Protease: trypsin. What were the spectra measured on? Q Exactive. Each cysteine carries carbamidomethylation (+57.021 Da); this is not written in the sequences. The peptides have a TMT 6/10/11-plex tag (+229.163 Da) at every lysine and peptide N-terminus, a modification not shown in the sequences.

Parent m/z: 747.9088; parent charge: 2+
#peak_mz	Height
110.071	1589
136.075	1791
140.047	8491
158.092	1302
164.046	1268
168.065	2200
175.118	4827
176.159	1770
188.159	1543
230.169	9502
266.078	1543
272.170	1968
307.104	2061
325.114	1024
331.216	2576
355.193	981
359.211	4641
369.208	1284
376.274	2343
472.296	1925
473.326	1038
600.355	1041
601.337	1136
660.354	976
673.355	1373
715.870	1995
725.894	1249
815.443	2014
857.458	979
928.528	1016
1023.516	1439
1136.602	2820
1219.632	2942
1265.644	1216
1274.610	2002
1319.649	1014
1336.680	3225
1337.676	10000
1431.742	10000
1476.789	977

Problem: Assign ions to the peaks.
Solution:
whole tag 230.169
y1 175.118
b1 359.211
y9 1136.602
a1 331.216
b5 815.443
b2 472.296
Imm-Y 136.075
y8 1023.516
y1-17 158.092
b3 600.355
b6 928.528

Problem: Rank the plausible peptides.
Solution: ELQTNLTQYR - very high

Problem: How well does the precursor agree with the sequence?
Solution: The expected m/z is 747.9093, making the error -0.7 ppm.

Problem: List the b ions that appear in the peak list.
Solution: b1, b2, b3, b5 and b6.

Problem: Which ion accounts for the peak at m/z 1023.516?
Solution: The signal at m/z 1023.516 is annotated y8: the last 8 residues (QTNLTQYR), charge 1+.